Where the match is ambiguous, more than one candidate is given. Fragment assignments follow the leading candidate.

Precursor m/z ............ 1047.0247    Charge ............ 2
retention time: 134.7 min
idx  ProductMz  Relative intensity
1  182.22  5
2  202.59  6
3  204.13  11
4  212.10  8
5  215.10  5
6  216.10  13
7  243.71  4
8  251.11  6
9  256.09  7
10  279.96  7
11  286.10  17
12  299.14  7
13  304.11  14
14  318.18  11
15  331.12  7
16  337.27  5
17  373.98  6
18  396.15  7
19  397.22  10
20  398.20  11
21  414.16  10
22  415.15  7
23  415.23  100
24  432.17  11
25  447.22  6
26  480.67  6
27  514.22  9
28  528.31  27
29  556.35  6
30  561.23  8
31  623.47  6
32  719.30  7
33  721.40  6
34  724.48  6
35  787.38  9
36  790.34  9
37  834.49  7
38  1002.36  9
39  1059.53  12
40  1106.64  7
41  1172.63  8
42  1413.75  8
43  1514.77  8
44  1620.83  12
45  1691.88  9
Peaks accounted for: 204.13 [y(2) +GK] | 318.18 [y(3) +N] | 415.23 [y(4) +P] | 528.31 [y(5) +L] | 1059.53 [y(10)] | 1172.63 [y(11) +I] | 1413.75 [y(14) +GAL] | 216.10 [b(3) +TGG] | 432.17 [b(5) +TD] | 397.22 [y(4)-H2O] | 398.20 [y(4)-NH3] | 299.14 [b(4)-H2O] | 414.16 [b(5)-H2O] | 561.23 [b(6)-H2O] | 719.30 [b(8)-H2O] | 790.34 [b(9)-H2O] | 212.10 [int. PN] | 331.12 [int. GGTD]
First choice: TGGTDFTGALISDETVLPNGK
Reliability: 90%
Alternative assignments: nothing close
PTMs: none
Elemental formula: C90H145N23O34
Theoretical neutral mass: 2092.0324 Da
Precursor error: +1.2 ppm
Backbone bonds with an ion: 9 of 20
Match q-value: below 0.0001
Protein: Pentapeptide repeat family protein (CT0918, Q8KDX6)
Protein's organism: Chlorobaculum tepidum
Neutral mass: 2092.035 Da
Residues the ladder does not order: T1-G3, T4-D5, F6-T7, G8-L10, S12-V16, G20-K21

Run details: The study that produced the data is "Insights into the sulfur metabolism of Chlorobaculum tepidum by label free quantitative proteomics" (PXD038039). Organism: Chlorobaculum tepidum TLS. Sample conditions: material: whole cell lysate; time: 20 hours post incubation. The protease here was trypsin. Fragmentation was carried out by HCD.